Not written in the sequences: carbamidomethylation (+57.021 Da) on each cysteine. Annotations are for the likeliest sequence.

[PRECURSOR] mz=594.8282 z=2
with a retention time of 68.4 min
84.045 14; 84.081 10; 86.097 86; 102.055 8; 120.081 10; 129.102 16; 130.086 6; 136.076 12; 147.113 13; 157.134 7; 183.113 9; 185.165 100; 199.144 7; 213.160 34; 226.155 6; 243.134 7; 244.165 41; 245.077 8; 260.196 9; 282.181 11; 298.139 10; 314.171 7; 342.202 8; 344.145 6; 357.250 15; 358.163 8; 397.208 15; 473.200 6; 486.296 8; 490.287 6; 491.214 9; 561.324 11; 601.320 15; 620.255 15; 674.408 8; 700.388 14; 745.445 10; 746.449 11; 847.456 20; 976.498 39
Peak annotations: {"E-H2O immonium": 84.045, "K-NH3 immonium": 84.081, "L/I immonium": 86.097, "E immonium": 102.055, "F immonium": 120.081, "y1-H2O": 129.102, "y1-NH3": 130.086, "y1": 147.113, "a2": 185.165, "b2": 213.160, "y2-H2O": 226.155, "internal IE": 243.134, "y2": 244.165, "internal DE": 245.077, "b3": 342.202, "internal VDE": 344.145, "y3": 357.250, "internal DEL": 358.163, "y4": 486.296, "internal EFVD": 491.214, "y5": 601.320, "y6": 700.388, "y7": 847.456, "y8": 976.498}
Peptide call: VIEFVDELPK
Match confidence: 0.99
Chemical formula: C56H89N11O17
Error: -1.6 ppm
Backbone bonds with an ion: 8 of 9
Probably co-isolated: M[Oxidation]NMNLQEGVALATELK/3 at m/z 593.30, with y2 260.196, y4 490.287, y5 561.324, b5 620.255, y6 674.408, y7 745.445

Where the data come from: Biological source: Segatella baroniae B14. Experimental condition: strain: B14; material: cells; medium: M2-B. Proteolysis: trypsin. Fragmentation by HCD; spectra measured on Q Exactive HF.